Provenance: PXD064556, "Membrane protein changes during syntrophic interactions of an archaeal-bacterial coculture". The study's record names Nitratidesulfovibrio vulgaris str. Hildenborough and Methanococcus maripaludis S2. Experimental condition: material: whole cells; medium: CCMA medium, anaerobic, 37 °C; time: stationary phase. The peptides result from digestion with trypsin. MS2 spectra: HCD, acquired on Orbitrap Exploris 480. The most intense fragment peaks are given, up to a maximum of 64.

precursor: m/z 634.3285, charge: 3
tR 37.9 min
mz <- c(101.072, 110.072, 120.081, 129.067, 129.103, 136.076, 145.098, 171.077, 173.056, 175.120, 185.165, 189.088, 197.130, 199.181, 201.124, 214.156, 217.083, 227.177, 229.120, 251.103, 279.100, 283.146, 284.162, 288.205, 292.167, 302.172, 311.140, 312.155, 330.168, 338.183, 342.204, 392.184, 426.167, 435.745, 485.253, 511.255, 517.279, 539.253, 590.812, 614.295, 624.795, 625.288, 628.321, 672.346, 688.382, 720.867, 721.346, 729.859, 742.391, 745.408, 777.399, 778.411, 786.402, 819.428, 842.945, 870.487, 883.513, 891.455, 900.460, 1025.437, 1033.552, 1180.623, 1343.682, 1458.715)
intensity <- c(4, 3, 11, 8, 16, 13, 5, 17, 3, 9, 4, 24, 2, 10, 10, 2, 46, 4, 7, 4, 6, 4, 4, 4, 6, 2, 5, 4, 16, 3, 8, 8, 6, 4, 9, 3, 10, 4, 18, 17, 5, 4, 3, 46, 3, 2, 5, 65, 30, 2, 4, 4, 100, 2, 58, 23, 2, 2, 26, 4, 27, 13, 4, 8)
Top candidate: TDILDYFYKKEFYR
P(correct): 99%
Modifications: none
Elemental formula: C92H129N19O25
Calculated monoisotopic mass: 1899.9407 Da
Bond coverage: 13 of 13
Source protein: DNA-directed RNA polymerase subunit beta (rpoB, Q727C7)
Taxon: Nitratidesulfovibrio vulgaris
Precursor neutral mass: 1899.964 Da
Ion assignments: y1 = 175.120, y2 = 338.183, y3 = 485.253, y4 = 614.295, y5 = 742.391, y6 = 870.487, y6(2+) = 435.745, y7 = 1033.552, y7(2+) = 517.279, y8 = 1180.623, y8(2+) = 590.812, y9 = 1343.682, y9(2+) = 672.346, y10 = 1458.715, y10(2+) = 729.859, y11(2+) = 786.402, y12(2+) = 842.945, y13(2+) = 900.460, b2 = 217.083, b3 = 330.168, b6 = 721.346, y11-H2O(2+) = 777.399, y13-H2O(2+) = 891.455, b3-H2O = 312.155, a2 = 189.088, a3 = 302.172, prec-H2O(3+) = 628.321, internal IL-CO = 199.181, internal DI-CO = 201.124, internal IL = 227.177, internal DI = 229.120, internal DY-CO = 251.103, internal DY = 279.100, internal YF-CO = 283.146, internal YK = 292.167, internal YF = 311.140, internal DIL = 342.204, internal LDY = 392.184, internal DYF = 426.167, internal LDYF = 539.253, Imm-F = 120.081, Imm-Y = 136.076